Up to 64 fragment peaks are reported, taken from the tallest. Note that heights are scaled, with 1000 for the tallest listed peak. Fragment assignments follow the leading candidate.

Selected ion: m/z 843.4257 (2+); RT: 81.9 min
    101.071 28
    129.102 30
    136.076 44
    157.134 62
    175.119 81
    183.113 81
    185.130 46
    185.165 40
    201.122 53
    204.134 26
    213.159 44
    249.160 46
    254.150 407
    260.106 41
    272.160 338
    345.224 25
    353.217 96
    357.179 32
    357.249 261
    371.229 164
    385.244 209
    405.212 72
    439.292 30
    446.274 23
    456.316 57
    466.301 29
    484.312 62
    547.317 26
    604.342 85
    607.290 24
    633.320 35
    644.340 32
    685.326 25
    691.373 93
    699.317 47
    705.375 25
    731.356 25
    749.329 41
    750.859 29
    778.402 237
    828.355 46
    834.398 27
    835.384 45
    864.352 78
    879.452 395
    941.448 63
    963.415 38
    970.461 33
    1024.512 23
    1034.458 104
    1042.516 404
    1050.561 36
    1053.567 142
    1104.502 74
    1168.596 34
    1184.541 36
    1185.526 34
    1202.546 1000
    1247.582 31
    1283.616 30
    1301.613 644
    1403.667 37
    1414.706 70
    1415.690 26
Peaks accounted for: 175.12 y1, 345.22 y3, 446.27 y4, 547.32 y5, 604.34 y6, 691.37 y7, 778.40 y8, 879.45 y9, 1042.52 y10, 1202.55 y11, 1301.61 y12, 1414.71 y13, 201.12 b2, 272.16 b3, 385.24 b4, 484.31 b5, 644.34 b6, 1024.51 y10-H2O, 1184.54 y11-H2O, 1185.53 y11-NH3, 183.11 b2-H2O, 254.15 b3-H2O, 466.30 b5-H2O, 357.25 a4, 456.32 a5, 157.13 int(AI-CO), 185.13 int(AI), 185.17 int(IV-CO), 213.16 int(IV), 260.11 int(VC[Carbamidomethyl]), 371.23 int(SAIV), 136.08 imm. Y
Candidate: LSAIVC[Carbamidomethyl]YTSSGTTGLR
Confidence: almost certain, 99%
Chemical formula: C71H120N20O25S
Monoisotopic mass: 1684.8454 Da
Precursor mass error: -5.1 ppm
Explained intensity: 78%
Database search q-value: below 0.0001
Neutral mass: 1684.837 Da
Probably mixed in: WPADLYLEGSDQHR/2 at m/z 843.89, with 699.32 y6, 828.36 y7, 941.45 y8, 1104.50 y9

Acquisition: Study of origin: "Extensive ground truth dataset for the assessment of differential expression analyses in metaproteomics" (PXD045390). The sample was digested using trypsin. Fragmentation by HCD; spectra measured on Orbitrap Exploris 480.